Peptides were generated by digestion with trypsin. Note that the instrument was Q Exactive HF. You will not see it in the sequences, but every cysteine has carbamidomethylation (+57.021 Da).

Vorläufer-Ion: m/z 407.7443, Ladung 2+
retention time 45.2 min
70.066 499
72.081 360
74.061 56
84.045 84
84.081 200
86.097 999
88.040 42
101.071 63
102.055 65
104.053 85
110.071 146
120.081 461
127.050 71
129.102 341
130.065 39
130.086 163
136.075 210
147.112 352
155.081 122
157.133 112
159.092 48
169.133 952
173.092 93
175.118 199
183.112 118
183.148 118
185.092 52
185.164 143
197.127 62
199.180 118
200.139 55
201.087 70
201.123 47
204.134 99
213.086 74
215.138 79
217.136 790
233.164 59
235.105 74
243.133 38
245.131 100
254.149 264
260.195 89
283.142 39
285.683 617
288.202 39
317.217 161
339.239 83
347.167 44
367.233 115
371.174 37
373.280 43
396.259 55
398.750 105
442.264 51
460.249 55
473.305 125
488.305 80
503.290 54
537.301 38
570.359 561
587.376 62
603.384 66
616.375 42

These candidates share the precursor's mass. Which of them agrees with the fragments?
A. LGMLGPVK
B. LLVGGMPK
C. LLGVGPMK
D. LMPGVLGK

D, peptide LMPGVLGK. b and y ions matched in the spectrum: 1 for A, 2 for B, 1 for C and 7 for D.

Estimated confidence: 90%
Peak assignments: 70.066: Imm-P, 72.081: Imm-V, 84.081: Imm-K-NH3, 86.097: Imm-L/I, 104.053: Imm-M, 129.102: y1-H2O, 130.086: y1-NH3, 147.112: y1, 155.081: PG internal, 204.134: y2, 217.136: a2, 245.131: b2, 254.149: PGV internal, 285.683: y6++, 317.217: y3, 367.233: PGVL internal, 473.305: y5, 570.359: y6